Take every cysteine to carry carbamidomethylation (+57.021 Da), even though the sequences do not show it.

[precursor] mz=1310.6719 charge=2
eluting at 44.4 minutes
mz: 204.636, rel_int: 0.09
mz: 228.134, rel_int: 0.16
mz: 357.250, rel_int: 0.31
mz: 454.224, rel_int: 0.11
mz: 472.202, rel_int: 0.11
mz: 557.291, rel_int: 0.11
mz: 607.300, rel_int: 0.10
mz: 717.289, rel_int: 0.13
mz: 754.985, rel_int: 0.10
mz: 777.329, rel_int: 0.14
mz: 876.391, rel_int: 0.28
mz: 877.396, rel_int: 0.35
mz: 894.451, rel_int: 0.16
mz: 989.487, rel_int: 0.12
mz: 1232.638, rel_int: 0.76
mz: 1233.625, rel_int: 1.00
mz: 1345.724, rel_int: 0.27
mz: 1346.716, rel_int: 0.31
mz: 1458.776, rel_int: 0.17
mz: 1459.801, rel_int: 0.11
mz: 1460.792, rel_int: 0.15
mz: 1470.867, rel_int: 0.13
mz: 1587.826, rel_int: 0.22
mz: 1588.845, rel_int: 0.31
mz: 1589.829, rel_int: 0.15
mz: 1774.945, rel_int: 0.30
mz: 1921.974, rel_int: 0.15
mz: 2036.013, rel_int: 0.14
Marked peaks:
1233.625 y10
877.396 y7-NH3
1588.845 y13
357.250 y3
1346.716 y11
1774.945 y15
894.451 y7
228.134 internal-NL
1460.792 y12 iso1
1921.974 y16
2036.013 y17
472.202 b4
1459.801 y12
ID: IEDNLNFSVEIIPLQ(+0.98)DCYVPIK (85%)
Modifications: deamidation on Q15
Molecular formula: C119H186N26O38S
Mass error: +5.7 ppm
Matched intensity: 55%
Cleavages seen: 10 of 21
Neutral mass: 2619.329 Da

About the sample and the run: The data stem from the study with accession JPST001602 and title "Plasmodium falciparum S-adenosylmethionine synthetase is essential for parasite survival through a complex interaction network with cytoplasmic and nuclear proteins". Conditions of this sample: organism: Plasmodium falciparum; strain: NF54; extract: streptavidin pull-down of biotinylated proteins; method: nanoLC-MS/MS Orbitrap Exploris 480 DDA positive mode. The proteins had been digested by trypsin. Peptide fragmentation: HCD.